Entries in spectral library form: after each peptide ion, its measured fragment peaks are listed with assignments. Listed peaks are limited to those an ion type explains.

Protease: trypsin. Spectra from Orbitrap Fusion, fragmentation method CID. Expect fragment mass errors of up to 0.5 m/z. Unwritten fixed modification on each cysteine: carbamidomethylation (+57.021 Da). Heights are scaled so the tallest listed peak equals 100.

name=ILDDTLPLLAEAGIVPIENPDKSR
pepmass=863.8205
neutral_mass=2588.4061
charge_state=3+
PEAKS
457.24|3 [b4]
540.33|3 [b5-H2O]
558.33|10 [b5]
671.34|11 [b6]
672.39|5 [b6+i]
798.65|6 [y15²⁺]
855.24|4 [y16²⁺]
960.34|100 [y18²⁺]
1016.75|14 [y19²⁺]
1055.64|4 [y9]
1056.56|2 [y9+i]
1067.27|7 [y20²⁺]
1124.81|6 [y21²⁺]
1182.43|39 [y22²⁺]
//
ID confidence: 99%

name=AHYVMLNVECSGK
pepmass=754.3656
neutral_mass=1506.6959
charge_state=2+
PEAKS
354.08|8 [b3-H2O]
372.18|60 [b3]
373.13|11 [b3+i]
443.21|8 [a4]
451.21|11 [y4]
471.15|21 [b4]
529.35|9 [b9²⁺]
580.32|21 [y5]
581.34|6 [y5+i]
602.22|30 [b5]
603.30|8 [b5+i]
679.20|22 [y6]
715.35|57 [b6]
716.38|10 [b6+i]
719.28|23 [y12²⁺]
793.23|49 [y7]
811.46|4 [b7-H2O]
829.36|8 [b7]
906.49|55 [y8]
907.51|15 [y8+i]
928.47|16 [b8]
1037.39|74 [y9]
1038.43|36 [y9+i]
1057.50|7 [b9]
1136.54|63 [y10]
1137.60|30 [y10+i]
1217.40|15 [b10]
1218.34|4 [b10+i]
1299.62|100 [y11]
1300.67|55 [y11+i]
//
ID confidence: 99%

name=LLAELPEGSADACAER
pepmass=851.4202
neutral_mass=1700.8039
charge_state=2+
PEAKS
375.21|10 [y3]
399.28|4 [a4]
427.35|14 [b4]
428.39|2 [b4+i]
512.38|12 [a5]
517.27|23 [y4-H2O]
522.46|6 [b5-H2O]
535.31|2 [y4]
540.29|18 [b5]
541.38|3 [b5+i]
581.81|9 [y11²⁺]
606.44|4 [y5]
721.33|6 [y6]
722.24|2 [y6+i]
738.62|11 [y14²⁺ or a7]
792.41|10 [y7]
910.40|4 [b9]
936.32|6 [y9]
1144.48|3 [y11-H2O]
1162.50|100 [y11]
1163.48|40 [y11+i]
1275.52|5 [y12]
1404.55|3 [y13]
1405.60|2 [y13+i]
//
ID confidence: 99%